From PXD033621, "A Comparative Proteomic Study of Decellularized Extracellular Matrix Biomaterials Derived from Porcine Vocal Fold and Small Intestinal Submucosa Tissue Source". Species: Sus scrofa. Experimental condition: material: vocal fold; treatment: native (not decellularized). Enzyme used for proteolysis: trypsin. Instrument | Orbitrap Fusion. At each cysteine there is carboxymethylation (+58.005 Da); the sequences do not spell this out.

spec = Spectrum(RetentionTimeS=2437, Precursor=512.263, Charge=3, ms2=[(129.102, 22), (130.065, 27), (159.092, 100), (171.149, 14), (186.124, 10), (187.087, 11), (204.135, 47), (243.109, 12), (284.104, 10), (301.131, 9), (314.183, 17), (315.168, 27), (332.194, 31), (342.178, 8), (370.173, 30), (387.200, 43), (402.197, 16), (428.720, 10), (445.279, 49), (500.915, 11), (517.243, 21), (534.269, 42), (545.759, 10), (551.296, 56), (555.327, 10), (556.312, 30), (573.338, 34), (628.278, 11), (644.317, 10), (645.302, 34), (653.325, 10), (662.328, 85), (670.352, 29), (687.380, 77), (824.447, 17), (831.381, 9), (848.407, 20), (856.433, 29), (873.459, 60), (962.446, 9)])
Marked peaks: 204.135 is y2 | 332.194 is y3 | 445.279 is y4 | 573.338 is y5 | 687.380 is y6 | 873.459 is y7 | 186.124 is b2 | 387.200 is b4 | 534.269 is b5 | 662.328 is b6 | 848.407 is b7 | 962.446 is b8 | 545.759 is b9^2 | 129.102 is y1-H2O | 314.183 is y3-H2O | 315.168 is y3-NH3 | 556.312 is y5-NH3 | 670.352 is y6-NH3 | 856.433 is y7-NH3 | 428.720 is y7-NH3^2 | 370.173 is b4-NH3 | 517.243 is b5-NH3 | 644.317 is b6-H2O | 645.302 is b6-NH3 | 831.381 is b7-NH3 | 243.109 is internal NQ | 301.131 is internal WN | 159.092 is immonium W
Putative IDs: {"KGSNFQWNQLQGK": "99%"}
Modifications: none
Molecular formula: C68H103N21O20
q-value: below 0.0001
Measured neutral mass: 1533.767 Da
Order not fixed by the main ion series: K1-G2, S3-N4, G12-K13